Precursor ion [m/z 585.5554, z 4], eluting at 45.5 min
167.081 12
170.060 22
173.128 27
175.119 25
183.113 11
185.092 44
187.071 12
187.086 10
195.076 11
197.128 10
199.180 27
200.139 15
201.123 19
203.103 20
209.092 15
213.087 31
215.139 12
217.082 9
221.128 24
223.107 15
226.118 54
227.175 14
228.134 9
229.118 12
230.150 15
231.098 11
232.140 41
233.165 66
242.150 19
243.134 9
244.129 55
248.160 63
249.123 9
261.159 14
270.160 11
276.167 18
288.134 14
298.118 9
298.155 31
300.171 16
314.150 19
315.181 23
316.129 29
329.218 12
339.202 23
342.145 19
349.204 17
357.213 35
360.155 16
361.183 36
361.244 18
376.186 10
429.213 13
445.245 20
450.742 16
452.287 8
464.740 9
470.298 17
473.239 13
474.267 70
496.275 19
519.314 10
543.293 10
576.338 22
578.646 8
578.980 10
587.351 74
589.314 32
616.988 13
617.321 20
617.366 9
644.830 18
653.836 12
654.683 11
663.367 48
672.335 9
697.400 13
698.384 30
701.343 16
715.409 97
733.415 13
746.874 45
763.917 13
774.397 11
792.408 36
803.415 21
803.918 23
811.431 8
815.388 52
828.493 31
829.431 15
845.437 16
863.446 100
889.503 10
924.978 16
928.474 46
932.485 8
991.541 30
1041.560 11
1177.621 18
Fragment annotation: 248.160: y2+, 361.244: y3+, 519.314: y5+, 576.338: y6+, 663.367: y7+, 792.408: y8+, 863.446: y9+, 991.541: y10+, 496.275: y10++, 1177.621: y11+, 589.314: y11++, 653.836: y12++, 746.874: y13++, 803.415: y14++, 578.646: y15+++, 924.978: y16++, 616.988: y16+++, 654.683: y17+++, 231.098: b2+, 774.397: b12++, 230.150: y2-H2O+, 845.437: y9-H2O+, 644.830: y12-H2O++, 213.087: b2-H2O+, 360.155: b3-H2O+, 473.239: b4-H2O+, 203.103: a2+, 357.213: int(IDK), 376.186: int(FID), 429.213: int(IWE), 470.298: int(IDKI), 543.293: int(DKIW), 578.980: y15+++ 13C, 617.321: y16+++ 13C, 803.918: y14++ 13C
Sequence: ETFIDKIWEWKAESGGTITK
Confidence: 0.99
Modified residues: none
Calculated monoisotopic mass: 2338.1845 Da
Intensity explained: 35%
Cleavages seen: 16 of 19
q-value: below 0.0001
From protein: Valine--tRNA ligase (valS, B6EMT0)
Residues: 108-127
Species: Aliivibrio salmonicida
Order not fixed by the main ion series: E1-T2, G16-T17, T19-K20

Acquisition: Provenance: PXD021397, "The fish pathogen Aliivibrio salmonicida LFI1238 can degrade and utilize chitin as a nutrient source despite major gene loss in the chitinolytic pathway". Organism: Aliivibrio salmonicida LFI1238. Sample details: strain: LFI1238; medium: minimal medium with 1% beta-chitin as sole carbon source; time: mid-exponential phase. Proteins were digested with trypsin. Peptides were fragmented with HCD and the spectra were recorded on Q Exactive.